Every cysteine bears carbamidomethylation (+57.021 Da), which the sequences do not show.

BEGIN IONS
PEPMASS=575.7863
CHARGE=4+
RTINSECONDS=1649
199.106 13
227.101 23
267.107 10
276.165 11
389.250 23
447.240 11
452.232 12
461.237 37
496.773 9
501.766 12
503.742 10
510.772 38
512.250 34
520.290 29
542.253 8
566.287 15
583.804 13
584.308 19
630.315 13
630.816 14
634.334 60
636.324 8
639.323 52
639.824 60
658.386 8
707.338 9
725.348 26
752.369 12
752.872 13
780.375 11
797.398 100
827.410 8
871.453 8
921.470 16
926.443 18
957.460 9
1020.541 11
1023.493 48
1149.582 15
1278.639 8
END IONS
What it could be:
* EHHLHAPVVEQPEYNMLTR, 99%
Calculated monoisotopic mass: 2299.1168 Da
Error: -0.3 ppm
Share of listed intensity explained: 87%
Bond coverage: 12 of 18
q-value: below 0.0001
Organism: Ferrimicrobium acidiphilum
Neutral mass: 2299.116 Da
Residues the ladder does not order: E1-H2, H3-A6, P7-V8, T18-R19
Annotation: {"199.11": "internal PE-CO", "227.10": "internal PE", "267.11": "b2", "276.17": "y2", "389.25": "y3", "452.23": "b8-H2O^2", "461.24": "b8^2", "501.77": "b9-H2O^2", "503.74": "y8-NH3^2", "510.77": "b9^2", "512.25": "y8^2", "520.29": "y4", "566.29": "b10-H2O^2", "630.32": "b11-H2O^2", "630.82": "b11-NH3^2", "634.33": "y5", "639.32": "b11^2", "639.82": "b11^2 13C", "707.34": "b6-H2O", "725.35": "b6", "752.37": "b13^2", "752.87": "b13^2 13C", "780.38": "y6-NH3", "797.40": "y6", "921.47": "b8", "926.44": "y7", "1020.54": "b9", "1023.49": "y8", "1149.58": "b10"}

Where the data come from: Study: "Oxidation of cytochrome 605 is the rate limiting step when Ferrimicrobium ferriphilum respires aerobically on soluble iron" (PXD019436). The sample was obtained from Ferrimicrobium acidiphilum DSM 19497. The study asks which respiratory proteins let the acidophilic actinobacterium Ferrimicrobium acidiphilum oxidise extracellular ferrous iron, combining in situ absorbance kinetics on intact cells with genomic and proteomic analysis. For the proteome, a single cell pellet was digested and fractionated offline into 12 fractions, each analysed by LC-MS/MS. Recorded for this sample: strain: DSM 19497; material: cells. The peptides come from proteins digested with trypsin. Peptides were fragmented with HCD and the spectra were recorded on Orbitrap Fusion.